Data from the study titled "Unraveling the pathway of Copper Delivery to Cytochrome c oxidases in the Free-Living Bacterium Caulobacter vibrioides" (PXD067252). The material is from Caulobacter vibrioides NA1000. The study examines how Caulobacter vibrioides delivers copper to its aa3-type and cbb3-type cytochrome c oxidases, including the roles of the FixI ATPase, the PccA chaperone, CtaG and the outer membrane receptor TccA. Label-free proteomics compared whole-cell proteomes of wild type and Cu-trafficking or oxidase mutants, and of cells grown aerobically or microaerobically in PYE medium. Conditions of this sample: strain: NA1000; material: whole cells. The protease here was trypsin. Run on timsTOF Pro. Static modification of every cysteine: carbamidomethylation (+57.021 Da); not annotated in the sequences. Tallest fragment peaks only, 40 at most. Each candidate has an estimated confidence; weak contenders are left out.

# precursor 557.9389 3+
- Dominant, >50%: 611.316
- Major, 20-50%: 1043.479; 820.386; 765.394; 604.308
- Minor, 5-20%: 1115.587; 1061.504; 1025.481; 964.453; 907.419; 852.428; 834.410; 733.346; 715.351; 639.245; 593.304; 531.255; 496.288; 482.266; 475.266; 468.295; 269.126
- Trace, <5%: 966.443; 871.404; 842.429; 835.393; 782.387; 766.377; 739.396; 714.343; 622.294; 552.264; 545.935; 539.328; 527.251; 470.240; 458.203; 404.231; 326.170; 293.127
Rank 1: ERPIDPGSSEEAWAK (confidence 0.99)
Mods: none
Bond coverage: 9 of 14
Species: Caulobacter vibrioides
Measured neutral mass: 1670.795 Da
Order not shown by the fragments: E1-I4, W13-K15
Identified fragments:
b2-NH3 269.126
int(PID) 326.170
y3 404.231
int(EAWA) 458.203
a4 468.295
y4 475.266
b4 496.288
y10++ 531.255
precursor-NH3+++ 552.264
b5-H2O 593.304
y5 604.308
b5 611.316
y6-H2O 715.351
y6 733.346
b7 765.394
y7 820.386
b8-H2O 834.410
b8-NH3 835.393
b8 852.428
y8 907.419
y9 964.453
y10-H2O 1043.479
y10 1061.504